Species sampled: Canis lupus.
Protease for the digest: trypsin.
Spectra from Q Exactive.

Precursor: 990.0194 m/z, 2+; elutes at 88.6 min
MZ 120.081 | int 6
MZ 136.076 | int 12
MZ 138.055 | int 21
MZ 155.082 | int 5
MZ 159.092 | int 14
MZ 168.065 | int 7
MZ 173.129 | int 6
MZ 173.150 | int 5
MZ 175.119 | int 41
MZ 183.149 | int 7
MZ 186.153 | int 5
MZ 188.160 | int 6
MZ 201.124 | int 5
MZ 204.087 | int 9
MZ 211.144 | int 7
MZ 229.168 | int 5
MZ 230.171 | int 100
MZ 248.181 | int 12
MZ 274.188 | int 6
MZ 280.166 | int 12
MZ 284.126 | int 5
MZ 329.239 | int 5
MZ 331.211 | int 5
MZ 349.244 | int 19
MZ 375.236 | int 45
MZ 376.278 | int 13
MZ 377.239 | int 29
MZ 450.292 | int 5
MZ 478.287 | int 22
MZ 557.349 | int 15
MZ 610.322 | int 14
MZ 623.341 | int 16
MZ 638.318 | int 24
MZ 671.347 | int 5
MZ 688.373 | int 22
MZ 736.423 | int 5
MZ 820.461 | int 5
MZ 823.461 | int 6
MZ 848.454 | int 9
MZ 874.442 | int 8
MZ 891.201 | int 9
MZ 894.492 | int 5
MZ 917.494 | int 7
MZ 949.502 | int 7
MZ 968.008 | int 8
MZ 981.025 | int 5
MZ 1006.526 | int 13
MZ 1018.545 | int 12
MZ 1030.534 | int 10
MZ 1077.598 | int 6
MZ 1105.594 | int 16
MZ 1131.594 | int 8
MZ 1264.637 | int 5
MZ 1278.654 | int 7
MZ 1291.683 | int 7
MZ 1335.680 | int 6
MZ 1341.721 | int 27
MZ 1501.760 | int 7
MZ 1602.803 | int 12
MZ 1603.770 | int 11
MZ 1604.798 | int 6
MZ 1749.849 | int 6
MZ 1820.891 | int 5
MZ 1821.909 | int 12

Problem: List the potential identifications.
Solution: [+229.1629]-FTC[+57.0215]PLTGVWPTN[+0.9840]TVR
Match confidence: 0.99

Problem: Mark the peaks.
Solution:
| m/z | ion |
|---|---|
| 230.171 | cleaved tag |
| 375.236 | y3 |
| 175.119 | y1 |
| 377.239 | b1 |
| 1341.721 | y12 |
| 638.318 | b3 |
| 688.373 | y6 |
| 478.287 | b2 |
| 349.244 | a1 |
| 1105.594 | b8 |
| 159.092 | W immonium |
| 610.322 | a3 |
| 1006.526 | b7 |
| 1602.803 | y14 |
| 1030.534 | y9 |
| 848.454 | b5 |
| 1131.594 | y10 |
| 874.442 | y7 |
| 1291.683 | b9 |
| 211.144 | int(PL) |
| 1501.760 | y13 |
| 949.502 | b6 |
| 183.149 | int(PL-28) |
| 1077.598 | a8 |
| 1604.798 | b12 |
| 173.129 | int(TV-28) |
| 274.188 | y2 |
| 120.081 | F immonium |
| 671.347 | y6-17 |
| 981.025 | parent-18^2 |
| 820.461 | a5 |
| 450.292 | a2 |
| 201.124 | int(TV) |